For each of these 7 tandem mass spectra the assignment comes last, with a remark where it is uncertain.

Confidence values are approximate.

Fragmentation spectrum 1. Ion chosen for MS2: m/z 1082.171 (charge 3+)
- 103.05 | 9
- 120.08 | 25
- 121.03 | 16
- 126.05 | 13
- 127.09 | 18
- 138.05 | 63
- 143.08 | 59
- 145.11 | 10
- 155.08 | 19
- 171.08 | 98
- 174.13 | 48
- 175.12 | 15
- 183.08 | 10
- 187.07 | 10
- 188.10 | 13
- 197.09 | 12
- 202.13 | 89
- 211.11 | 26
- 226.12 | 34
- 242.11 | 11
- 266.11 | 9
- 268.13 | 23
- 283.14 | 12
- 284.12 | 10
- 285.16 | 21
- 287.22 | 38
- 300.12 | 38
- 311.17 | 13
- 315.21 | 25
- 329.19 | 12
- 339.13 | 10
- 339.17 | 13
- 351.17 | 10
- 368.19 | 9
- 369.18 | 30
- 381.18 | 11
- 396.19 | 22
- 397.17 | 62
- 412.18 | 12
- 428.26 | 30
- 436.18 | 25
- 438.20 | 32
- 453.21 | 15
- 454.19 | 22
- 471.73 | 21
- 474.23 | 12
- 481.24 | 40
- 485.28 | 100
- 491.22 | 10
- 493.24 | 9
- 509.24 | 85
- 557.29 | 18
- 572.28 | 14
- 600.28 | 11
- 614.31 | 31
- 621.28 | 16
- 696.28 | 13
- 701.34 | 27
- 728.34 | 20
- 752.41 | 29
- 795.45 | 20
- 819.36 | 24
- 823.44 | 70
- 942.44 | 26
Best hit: (itraq4)-GLP(ox)GPP(ox)GAP(ox)GPQGFQGPP(ox)GEP(ox)GEP(ox)GASGPMGPR [35%]
Identified fragments:
- 103.05 | 9 "unassigned"
- 120.08 | 25 "Imm-F"
- 121.03 | 16 "unassigned"
- 126.05 | 13 "unassigned"
- 127.09 | 18 "unassigned"
- 138.05 | 63 "unassigned"
- 143.08 | 59 "unassigned"
- 145.11 | 10 "tag ion"
- 155.08 | 19 "unassigned"
- 171.08 | 98 "unassigned"
- 174.13 | 48 "a1"
- 175.12 | 15 "y1"
- 183.08 | 10 "unassigned"
- 187.07 | 10 "unassigned"
- 188.10 | 13 "unassigned"
- 197.09 | 12 "unassigned"
- 202.13 | 89 "b1"
- 211.11 | 26 "unassigned"
- 226.12 | 34 "unassigned"
- 242.11 | 11 "int(P(ox)GA)"
- 266.11 | 9 "unassigned"
- 268.13 | 23 "int(P(ox)GP)"
- 283.14 | 12 "int(GPQ)"
- 284.12 | 10 "unassigned"
- 285.16 | 21 "unassigned"
- 287.22 | 38 "a2"
- 300.12 | 38 "int(P(ox)GE)"
- 311.17 | 13 "unassigned"
- 315.21 | 25 "b2"
- 329.19 | 12 "y3"
- 339.13 | 10 "unassigned"
- 339.17 | 13 "int(PP(ox)GA)"
- 351.17 | 10 "unassigned"
- 368.19 | 9 "unassigned"
- 369.18 | 30 "unassigned"
- 381.18 | 11 "int(P(ox)GPP(ox))"
- 396.19 | 22 "int(P(ox)GPQ)"
- 397.17 | 62 "int(PP(ox)GE)"
- 412.18 | 12 "int(P(ox)GAP(ox)G)"
- 428.26 | 30 "b3"
- 436.18 | 25 "unassigned"
- 438.20 | 32 "int(P(ox)GPP(ox)G)"
- 453.21 | 15 "int(P(ox)GPQG)"
- 454.19 | 22 "unassigned"
- 471.73 | 21 "y10^2"
- 474.23 | 12 "unassigned"
- 481.24 | 40 "unassigned"
- 485.28 | 100 "b4"
- 491.22 | 10 "unassigned"
- 493.24 | 9 "unassigned"
- 509.24 | 85 "int(P(ox)GPP(ox)GA)"
- 557.29 | 18 "y5"
- 572.28 | 14 "unassigned"
- 600.28 | 11 "int(P(ox)GPQGF)"
- 614.31 | 31 "y6"
- 621.28 | 16 "y13^2"
- 696.28 | 13 "unassigned"
- 701.34 | 27 "y7"
- 728.34 | 20 "unassigned"
- 752.41 | 29 "b7"
- 795.45 | 20 "a8"
- 819.36 | 24 "y17^2"
- 823.44 | 70 "b8"
- 942.44 | 26 "y10"

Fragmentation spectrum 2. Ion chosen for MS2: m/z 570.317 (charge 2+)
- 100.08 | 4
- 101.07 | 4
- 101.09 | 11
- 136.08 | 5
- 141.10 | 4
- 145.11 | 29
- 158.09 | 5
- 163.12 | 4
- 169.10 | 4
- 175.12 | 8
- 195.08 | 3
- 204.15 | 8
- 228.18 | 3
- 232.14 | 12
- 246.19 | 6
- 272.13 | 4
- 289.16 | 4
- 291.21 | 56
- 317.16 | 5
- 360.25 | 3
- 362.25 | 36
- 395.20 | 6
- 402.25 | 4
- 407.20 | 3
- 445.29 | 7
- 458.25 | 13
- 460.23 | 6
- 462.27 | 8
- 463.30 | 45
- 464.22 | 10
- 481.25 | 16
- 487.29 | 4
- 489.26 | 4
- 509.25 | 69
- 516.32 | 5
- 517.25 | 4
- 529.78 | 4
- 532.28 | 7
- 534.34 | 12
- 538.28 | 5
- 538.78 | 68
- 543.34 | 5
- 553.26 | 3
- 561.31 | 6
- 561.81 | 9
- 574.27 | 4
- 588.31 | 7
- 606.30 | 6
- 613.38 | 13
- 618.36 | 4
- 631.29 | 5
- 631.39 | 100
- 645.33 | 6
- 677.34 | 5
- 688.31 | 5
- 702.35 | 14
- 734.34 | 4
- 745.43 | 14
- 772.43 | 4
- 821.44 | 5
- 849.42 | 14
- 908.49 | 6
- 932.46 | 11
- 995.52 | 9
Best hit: (itraq4)-SYNPATAK(itraq4) [99%]
Intensity explained: 63% | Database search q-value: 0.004 | Protein: Carbonic anhydrase 1 (CA1, P00915) | Protein's organism: Homo sapiens | Specificity: one end was not made by the enzyme
Identified fragments:
- 100.08 | 4 "unassigned"
- 101.07 | 4 "unassigned"
- 101.09 | 11 "unassigned"
- 136.08 | 5 "Imm-Y"
- 141.10 | 4 "int(PA-CO)"
- 145.11 | 29 "tag ion"
- 158.09 | 5 "unassigned"
- 163.12 | 4 "unassigned"
- 169.10 | 4 "int(PA)"
- 175.12 | 8 "unassigned"
- 195.08 | 3 "unassigned"
- 204.15 | 8 "a1"
- 228.18 | 3 "unassigned"
- 232.14 | 12 "b1"
- 246.19 | 6 "unassigned"
- 272.13 | 4 "unassigned"
- 289.16 | 4 "unassigned"
- 291.21 | 56 "y1"
- 317.16 | 5 "unassigned"
- 360.25 | 3 "unassigned"
- 362.25 | 36 "y2"
- 395.20 | 6 "b2"
- 402.25 | 4 "unassigned"
- 407.20 | 3 "unassigned"
- 445.29 | 7 "y3-H2O"
- 458.25 | 13 "unassigned"
- 460.23 | 6 "unassigned"
- 462.27 | 8 "unassigned"
- 463.30 | 45 "y3"
- 464.22 | 10 "unassigned"
- 481.25 | 16 "a3"
- 487.29 | 4 "unassigned"
- 489.26 | 4 "unassigned"
- 509.25 | 69 "b3"
- 516.32 | 5 "y4-H2O"
- 517.25 | 4 "unassigned"
- 529.78 | 4 "unassigned"
- 532.28 | 7 "unassigned"
- 534.34 | 12 "y4"
- 538.28 | 5 "unassigned"
- 538.78 | 68 "unassigned"
- 543.34 | 5 "unassigned"
- 553.26 | 3 "unassigned"
- 561.31 | 6 "p-H2O^2"
- 561.81 | 9 "p-H2O^2 M+1"
- 574.27 | 4 "unassigned"
- 588.31 | 7 "unassigned"
- 606.30 | 6 "b4"
- 613.38 | 13 "y5-H2O"
- 618.36 | 4 "unassigned"
- 631.29 | 5 "unassigned"
- 631.39 | 100 "y5"
- 645.33 | 6 "unassigned"
- 677.34 | 5 "b5"
- 688.31 | 5 "unassigned"
- 702.35 | 14 "unassigned"
- 734.34 | 4 "unassigned"
- 745.43 | 14 "y6"
- 772.43 | 4 "unassigned"
- 821.44 | 5 "unassigned"
- 849.42 | 14 "b7"
- 908.49 | 6 "y7"
- 932.46 | 11 "unassigned"
- 995.52 | 9 "unassigned"

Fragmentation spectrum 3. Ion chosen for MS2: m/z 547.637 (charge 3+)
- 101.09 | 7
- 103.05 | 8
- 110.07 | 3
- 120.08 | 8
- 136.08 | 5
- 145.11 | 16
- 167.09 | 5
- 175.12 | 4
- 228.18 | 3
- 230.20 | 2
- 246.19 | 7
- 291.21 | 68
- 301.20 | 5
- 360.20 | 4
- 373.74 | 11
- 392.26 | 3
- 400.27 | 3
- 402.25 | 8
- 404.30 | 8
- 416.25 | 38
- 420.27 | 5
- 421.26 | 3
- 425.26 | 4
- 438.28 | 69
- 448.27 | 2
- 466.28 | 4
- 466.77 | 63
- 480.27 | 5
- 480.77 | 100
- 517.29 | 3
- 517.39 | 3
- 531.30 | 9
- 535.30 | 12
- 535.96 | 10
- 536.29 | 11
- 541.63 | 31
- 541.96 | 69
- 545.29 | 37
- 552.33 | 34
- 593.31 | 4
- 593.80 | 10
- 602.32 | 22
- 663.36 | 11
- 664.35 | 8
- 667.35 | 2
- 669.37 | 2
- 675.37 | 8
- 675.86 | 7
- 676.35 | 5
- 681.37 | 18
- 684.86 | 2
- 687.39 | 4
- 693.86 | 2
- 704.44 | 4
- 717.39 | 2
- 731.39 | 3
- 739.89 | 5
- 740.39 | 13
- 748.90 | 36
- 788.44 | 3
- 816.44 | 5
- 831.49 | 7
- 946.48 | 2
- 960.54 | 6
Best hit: (itraq4)-FK(itraq4)D(-h2o)LGEENFK(itraq4) [80%] / (itraq4)-FK(itraq4)DLGE(-h2o)ENFK(itraq4) [5%]
The peaks do not settle the modification site.
Protein: Albumin (ALB, P02768) | Protein's organism: Homo sapiens
Identified fragments for the first candidate:
- 101.09 | 7 "unassigned"
- 103.05 | 8 "unassigned"
- 110.07 | 3 "unassigned"
- 120.08 | 8 "Imm-F"
- 136.08 | 5 "unassigned"
- 145.11 | 16 "tag ion"
- 167.09 | 5 "unassigned"
- 175.12 | 4 "unassigned"
- 228.18 | 3 "unassigned"
- 230.20 | 2 "unassigned"
- 246.19 | 7 "unassigned"
- 291.21 | 68 "y1"
- 301.20 | 5 "unassigned"
- 360.20 | 4 "unassigned"
- 373.74 | 11 "unassigned"
- 392.26 | 3 "unassigned"
- 400.27 | 3 "unassigned"
- 402.25 | 8 "unassigned"
- 404.30 | 8 "unassigned"
- 416.25 | 38 "b5^2"
- 420.27 | 5 "y2-H2O"
- 421.26 | 3 "y2-NH3"
- 425.26 | 4 "unassigned"
- 438.28 | 69 "y2"
- 448.27 | 2 "unassigned"
- 466.28 | 4 "unassigned"
- 466.77 | 63 "unassigned"
- 480.27 | 5 "unassigned"
- 480.77 | 100 "b6^2"
- 517.29 | 3 "unassigned"
- 517.39 | 3 "unassigned"
- 531.30 | 9 "unassigned"
- 535.30 | 12 "y3-NH3"
- 535.96 | 10 "unassigned"
- 536.29 | 11 "b7-H2O^2"
- 541.63 | 31 "p-H2O^3"
- 541.96 | 69 "p-NH3^3"
- 545.29 | 37 "b7^2"
- 552.33 | 34 "y3"
- 593.31 | 4 "b8-H2O^2"
- 593.80 | 10 "b8-NH3^2"
- 602.32 | 22 "b8^2"
- 663.36 | 11 "y4-H2O"
- 664.35 | 8 "unassigned"
- 667.35 | 2 "unassigned"
- 669.37 | 2 "unassigned"
- 675.37 | 8 "y9^2"
- 675.86 | 7 "unassigned"
- 676.35 | 5 "unassigned"
- 681.37 | 18 "y4"
- 684.86 | 2 "unassigned"
- 687.39 | 4 "unassigned"
- 693.86 | 2 "unassigned"
- 704.44 | 4 "unassigned"
- 717.39 | 2 "unassigned"
- 731.39 | 3 "unassigned"
- 739.89 | 5 "unassigned"
- 740.39 | 13 "unassigned"
- 748.90 | 36 "unassigned"
- 788.44 | 3 "unassigned"
- 816.44 | 5 "unassigned"
- 831.49 | 7 "b5"
- 946.48 | 2 "unassigned"
- 960.54 | 6 "b6"

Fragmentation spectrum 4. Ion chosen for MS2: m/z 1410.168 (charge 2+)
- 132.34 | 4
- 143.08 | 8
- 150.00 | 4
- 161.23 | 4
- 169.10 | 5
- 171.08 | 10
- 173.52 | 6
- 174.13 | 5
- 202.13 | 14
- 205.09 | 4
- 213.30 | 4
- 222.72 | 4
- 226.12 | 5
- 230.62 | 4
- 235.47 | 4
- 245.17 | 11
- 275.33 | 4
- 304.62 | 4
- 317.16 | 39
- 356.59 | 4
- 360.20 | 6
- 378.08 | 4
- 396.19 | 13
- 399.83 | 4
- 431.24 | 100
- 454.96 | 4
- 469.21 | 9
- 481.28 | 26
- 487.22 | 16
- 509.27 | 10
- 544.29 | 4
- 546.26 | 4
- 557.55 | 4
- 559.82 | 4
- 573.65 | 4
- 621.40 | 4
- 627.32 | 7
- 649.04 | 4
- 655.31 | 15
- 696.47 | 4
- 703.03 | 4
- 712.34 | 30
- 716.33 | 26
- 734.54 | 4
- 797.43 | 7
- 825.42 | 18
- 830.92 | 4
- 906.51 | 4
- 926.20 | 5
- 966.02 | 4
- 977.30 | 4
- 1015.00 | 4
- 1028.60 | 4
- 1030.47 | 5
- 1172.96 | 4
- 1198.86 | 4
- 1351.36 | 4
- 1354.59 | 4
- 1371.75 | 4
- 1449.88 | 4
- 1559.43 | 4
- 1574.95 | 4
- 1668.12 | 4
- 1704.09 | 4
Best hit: (itraq4)-GDP(ox)GPAGLP(ox)GSQGAP(ox)GTP(ox)GPVGAP(ox)GDAGQR [30%]
Identified fragments:
- 132.34 | 4 "unassigned"
- 143.08 | 8 "int(P(ox)G-CO)"
- 150.00 | 4 "unassigned"
- 161.23 | 4 "unassigned"
- 169.10 | 5 "int(PA)"
- 171.08 | 10 "int(P(ox)G)"
- 173.52 | 6 "unassigned"
- 174.13 | 5 "a1"
- 202.13 | 14 "b1"
- 205.09 | 4 "unassigned"
- 213.30 | 4 "unassigned"
- 222.72 | 4 "unassigned"
- 226.12 | 5 "int(GPA)"
- 230.62 | 4 "unassigned"
- 235.47 | 4 "unassigned"
- 245.17 | 11 "unassigned"
- 275.33 | 4 "unassigned"
- 304.62 | 4 "unassigned"
- 317.16 | 39 "b2"
- 356.59 | 4 "unassigned"
- 360.20 | 6 "y3"
- 378.08 | 4 "unassigned"
- 396.19 | 13 "int(P(ox)GPAG)"
- 399.83 | 4 "unassigned"
- 431.24 | 100 "y4"
- 454.96 | 4 "unassigned"
- 469.21 | 9 "b4-H2O"
- 481.28 | 26 "unassigned"
- 487.22 | 16 "b4"
- 509.27 | 10 "int(P(ox)GPAGL)"
- 544.29 | 4 "unassigned"
- 546.26 | 4 "y5"
- 557.55 | 4 "unassigned"
- 559.82 | 4 "unassigned"
- 573.65 | 4 "unassigned"
- 621.40 | 4 "unassigned"
- 627.32 | 7 "a6"
- 649.04 | 4 "unassigned"
- 655.31 | 15 "b6"
- 696.47 | 4 "unassigned"
- 703.03 | 4 "unassigned"
- 712.34 | 30 "b7"
- 716.33 | 26 "y7"
- 734.54 | 4 "unassigned"
- 797.43 | 7 "unassigned"
- 825.42 | 18 "b8"
- 830.92 | 4 "unassigned"
- 906.51 | 4 "unassigned"
- 926.20 | 5 "unassigned"
- 966.02 | 4 "unassigned"
- 977.30 | 4 "unassigned"
- 1015.00 | 4 "unassigned"
- 1028.60 | 4 "unassigned"
- 1030.47 | 5 "unassigned"
- 1172.96 | 4 "unassigned"
- 1198.86 | 4 "unassigned"
- 1351.36 | 4 "unassigned"
- 1354.59 | 4 "unassigned"
- 1371.75 | 4 "unassigned"
- 1449.88 | 4 "unassigned"
- 1559.43 | 4 "unassigned"
- 1574.95 | 4 "unassigned"
- 1668.12 | 4 "unassigned"
- 1704.09 | 4 "unassigned"

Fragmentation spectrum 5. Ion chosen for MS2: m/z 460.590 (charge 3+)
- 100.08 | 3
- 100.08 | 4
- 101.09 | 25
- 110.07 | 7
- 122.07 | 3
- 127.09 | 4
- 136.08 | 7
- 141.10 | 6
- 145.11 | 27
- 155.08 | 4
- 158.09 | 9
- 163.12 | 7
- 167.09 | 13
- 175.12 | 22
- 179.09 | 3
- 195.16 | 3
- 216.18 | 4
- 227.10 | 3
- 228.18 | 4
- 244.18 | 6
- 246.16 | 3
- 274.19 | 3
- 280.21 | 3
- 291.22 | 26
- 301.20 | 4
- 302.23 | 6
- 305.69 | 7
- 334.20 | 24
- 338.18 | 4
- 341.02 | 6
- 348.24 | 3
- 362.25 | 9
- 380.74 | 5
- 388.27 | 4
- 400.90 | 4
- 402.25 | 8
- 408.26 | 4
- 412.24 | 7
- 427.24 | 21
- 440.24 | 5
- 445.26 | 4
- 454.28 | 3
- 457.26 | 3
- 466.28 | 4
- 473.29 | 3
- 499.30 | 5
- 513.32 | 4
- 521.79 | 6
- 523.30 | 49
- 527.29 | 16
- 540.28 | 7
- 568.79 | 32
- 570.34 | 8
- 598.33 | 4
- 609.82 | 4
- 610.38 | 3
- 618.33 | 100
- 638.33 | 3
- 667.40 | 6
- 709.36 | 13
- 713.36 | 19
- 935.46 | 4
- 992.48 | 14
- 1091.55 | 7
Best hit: (itraq4)-VGPEAD(cam)K(itraq4)YR [75%]
Identified fragments:
- 100.08 | 3 "unassigned"
- 100.08 | 4 "unassigned"
- 101.09 | 25 "unassigned"
- 110.07 | 7 "unassigned"
- 122.07 | 3 "unassigned"
- 127.09 | 4 "unassigned"
- 136.08 | 7 "Imm-Y"
- 141.10 | 6 "unassigned"
- 145.11 | 27 "tag ion"
- 155.08 | 4 "unassigned"
- 158.09 | 9 "y1-NH3"
- 163.12 | 7 "unassigned"
- 167.09 | 13 "unassigned"
- 175.12 | 22 "y1"
- 179.09 | 3 "unassigned"
- 195.16 | 3 "unassigned"
- 216.18 | 4 "a1"
- 227.10 | 3 "unassigned"
- 228.18 | 4 "unassigned"
- 244.18 | 6 "b1"
- 246.16 | 3 "unassigned"
- 274.19 | 3 "unassigned"
- 280.21 | 3 "unassigned"
- 291.22 | 26 "unassigned"
- 301.20 | 4 "b2"
- 302.23 | 6 "unassigned"
- 305.69 | 7 "y3^2"
- 334.20 | 24 "unassigned"
- 338.18 | 4 "y2"
- 341.02 | 6 "unassigned"
- 348.24 | 3 "unassigned"
- 362.25 | 9 "unassigned"
- 380.74 | 5 "unassigned"
- 388.27 | 4 "unassigned"
- 400.90 | 4 "unassigned"
- 402.25 | 8 "unassigned"
- 408.26 | 4 "unassigned"
- 412.24 | 7 "unassigned"
- 427.24 | 21 "y5^2"
- 440.24 | 5 "unassigned"
- 445.26 | 4 "unassigned"
- 454.28 | 3 "unassigned"
- 457.26 | 3 "unassigned"
- 466.28 | 4 "unassigned"
- 473.29 | 3 "unassigned"
- 499.30 | 5 "a4"
- 513.32 | 4 "unassigned"
- 521.79 | 6 "b7^2"
- 523.30 | 49 "unassigned"
- 527.29 | 16 "b4"
- 540.28 | 7 "y7^2"
- 568.79 | 32 "y8^2"
- 570.34 | 8 "a5"
- 598.33 | 4 "b5"
- 609.82 | 4 "unassigned"
- 610.38 | 3 "y3"
- 618.33 | 100 "unassigned"
- 638.33 | 3 "unassigned"
- 667.40 | 6 "unassigned"
- 709.36 | 13 "unassigned"
- 713.36 | 19 "unassigned"
- 935.46 | 4 "unassigned"
- 992.48 | 14 "unassigned"
- 1091.55 | 7 "unassigned"

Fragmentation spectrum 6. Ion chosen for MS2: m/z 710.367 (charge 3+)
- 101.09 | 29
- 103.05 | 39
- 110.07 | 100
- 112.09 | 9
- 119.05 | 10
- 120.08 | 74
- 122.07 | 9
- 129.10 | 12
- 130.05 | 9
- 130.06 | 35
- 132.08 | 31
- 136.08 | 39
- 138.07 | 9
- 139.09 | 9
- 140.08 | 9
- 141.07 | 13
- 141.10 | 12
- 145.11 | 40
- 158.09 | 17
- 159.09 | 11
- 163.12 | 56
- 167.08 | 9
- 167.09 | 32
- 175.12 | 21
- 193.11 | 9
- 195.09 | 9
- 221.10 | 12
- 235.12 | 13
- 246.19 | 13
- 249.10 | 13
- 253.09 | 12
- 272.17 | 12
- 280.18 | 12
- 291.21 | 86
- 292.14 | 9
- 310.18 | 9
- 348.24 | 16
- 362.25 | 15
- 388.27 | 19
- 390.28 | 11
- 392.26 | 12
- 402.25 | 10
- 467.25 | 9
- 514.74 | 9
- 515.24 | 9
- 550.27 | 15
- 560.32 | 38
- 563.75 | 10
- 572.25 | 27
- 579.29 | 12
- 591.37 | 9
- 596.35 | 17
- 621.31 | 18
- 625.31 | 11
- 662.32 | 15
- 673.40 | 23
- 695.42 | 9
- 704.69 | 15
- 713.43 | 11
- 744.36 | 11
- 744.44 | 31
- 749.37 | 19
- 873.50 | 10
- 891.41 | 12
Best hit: (itraq4)-MHTTFEHDIQALGTQVR via the M+1 peak [99%]
Intensity explained: 34% | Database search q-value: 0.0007 | Protein: Spectrin beta chain, non-erythrocytic 1 (SPTBN1, Q01082) | Protein's organism: Homo sapiens
Identified fragments:
- 101.09 | 29 "unassigned"
- 103.05 | 39 "unassigned"
- 110.07 | 100 "Imm-H"
- 112.09 | 9 "Imm-R-NH3"
- 119.05 | 10 "unassigned"
- 120.08 | 74 "Imm-F"
- 122.07 | 9 "unassigned"
- 129.10 | 12 "unassigned"
- 130.05 | 9 "unassigned"
- 130.06 | 35 "unassigned"
- 132.08 | 31 "unassigned"
- 136.08 | 39 "unassigned"
- 138.07 | 9 "unassigned"
- 139.09 | 9 "unassigned"
- 140.08 | 9 "unassigned"
- 141.07 | 13 "unassigned"
- 141.10 | 12 "unassigned"
- 145.11 | 40 "tag ion"
- 158.09 | 17 "y1-NH3"
- 159.09 | 11 "unassigned"
- 163.12 | 56 "unassigned"
- 167.08 | 9 "unassigned"
- 167.09 | 32 "unassigned"
- 175.12 | 21 "y1"
- 193.11 | 9 "unassigned"
- 195.09 | 9 "unassigned"
- 221.10 | 12 "unassigned"
- 235.12 | 13 "unassigned"
- 246.19 | 13 "unassigned"
- 249.10 | 13 "unassigned"
- 253.09 | 12 "unassigned"
- 272.17 | 12 "unassigned"
- 280.18 | 12 "unassigned"
- 291.21 | 86 "unassigned"
- 292.14 | 9 "unassigned"
- 310.18 | 9 "unassigned"
- 348.24 | 16 "unassigned"
- 362.25 | 15 "unassigned"
- 388.27 | 19 "unassigned"
- 390.28 | 11 "unassigned"
- 392.26 | 12 "unassigned"
- 402.25 | 10 "y3"
- 467.25 | 9 "unassigned"
- 514.74 | 9 "b7^2"
- 515.24 | 9 "b7^2 M+1"
- 550.27 | 15 "unassigned"
- 560.32 | 38 "y5"
- 563.75 | 10 "unassigned"
- 572.25 | 27 "b8^2"
- 579.29 | 12 "unassigned"
- 591.37 | 9 "unassigned"
- 596.35 | 17 "unassigned"
- 621.31 | 18 "unassigned"
- 625.31 | 11 "unassigned"
- 662.32 | 15 "unassigned"
- 673.40 | 23 "y6"
- 695.42 | 9 "unassigned"
- 704.69 | 15 "unassigned"
- 713.43 | 11 "unassigned"
- 744.36 | 11 "b5-H2O"
- 744.44 | 31 "y7"
- 749.37 | 19 "unassigned"
- 873.50 | 10 "unassigned"
- 891.41 | 12 "b6"

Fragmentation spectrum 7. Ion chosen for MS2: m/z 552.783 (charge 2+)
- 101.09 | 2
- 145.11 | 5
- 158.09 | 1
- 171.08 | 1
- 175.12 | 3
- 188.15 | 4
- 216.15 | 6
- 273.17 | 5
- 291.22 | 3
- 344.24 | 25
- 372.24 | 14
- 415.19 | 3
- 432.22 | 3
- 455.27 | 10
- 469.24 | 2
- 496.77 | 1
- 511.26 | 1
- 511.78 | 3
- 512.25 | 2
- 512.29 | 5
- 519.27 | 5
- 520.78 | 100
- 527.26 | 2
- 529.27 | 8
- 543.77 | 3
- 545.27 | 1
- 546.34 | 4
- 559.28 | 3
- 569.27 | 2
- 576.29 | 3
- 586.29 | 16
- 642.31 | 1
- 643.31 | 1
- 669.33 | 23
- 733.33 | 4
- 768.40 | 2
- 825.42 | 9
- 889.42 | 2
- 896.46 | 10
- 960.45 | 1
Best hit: (itraq4)-AGVM(ox)GPP(ox)GSR [70%]
Identified fragments:
- 101.09 | 2 "unassigned"
- 145.11 | 5 "tag ion"
- 158.09 | 1 "y1-NH3"
- 171.08 | 1 "unassigned"
- 175.12 | 3 "y1"
- 188.15 | 4 "a1"
- 216.15 | 6 "b1"
- 273.17 | 5 "b2"
- 291.22 | 3 "unassigned"
- 344.24 | 25 "a3"
- 372.24 | 14 "b3"
- 415.19 | 3 "y4-NH3"
- 432.22 | 3 "y4"
- 455.27 | 10 "b4-CH4SO"
- 469.24 | 2 "unassigned"
- 496.77 | 1 "unassigned"
- 511.26 | 1 "y5-H2O"
- 511.78 | 3 "unassigned"
- 512.25 | 2 "y5-NH3"
- 512.29 | 5 "b5-CH4SO"
- 519.27 | 5 "b4"
- 520.78 | 100 "p-CH4SO^2"
- 527.26 | 2 "unassigned"
- 529.27 | 8 "y5"
- 543.77 | 3 "p-H2O^2"
- 545.27 | 1 "unassigned"
- 546.34 | 4 "unassigned"
- 559.28 | 3 "unassigned"
- 569.27 | 2 "y6-NH3"
- 576.29 | 3 "b5"
- 586.29 | 16 "y6"
- 642.31 | 1 "unassigned"
- 643.31 | 1 "unassigned"
- 669.33 | 23 "y7-CH4SO"
- 733.33 | 4 "y7"
- 768.40 | 2 "y8-CH4SO"
- 825.42 | 9 "y9-CH4SO"
- 889.42 | 2 "y9"
- 896.46 | 10 "unassigned"
- 960.45 | 1 "unassigned"

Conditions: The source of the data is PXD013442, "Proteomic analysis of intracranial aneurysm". The sample was taken from Homo sapiens. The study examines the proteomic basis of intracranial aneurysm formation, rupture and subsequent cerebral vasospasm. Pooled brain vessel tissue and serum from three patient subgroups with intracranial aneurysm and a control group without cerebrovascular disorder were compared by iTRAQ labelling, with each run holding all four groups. Experimental condition: material: brain vessel tissue; groups in itraq mix: control and three intracranial aneurysm subgroups (pooled). Enzyme used for proteolysis: trypsin. Fragmentation: HCD; instrument: LTQ Orbitrap.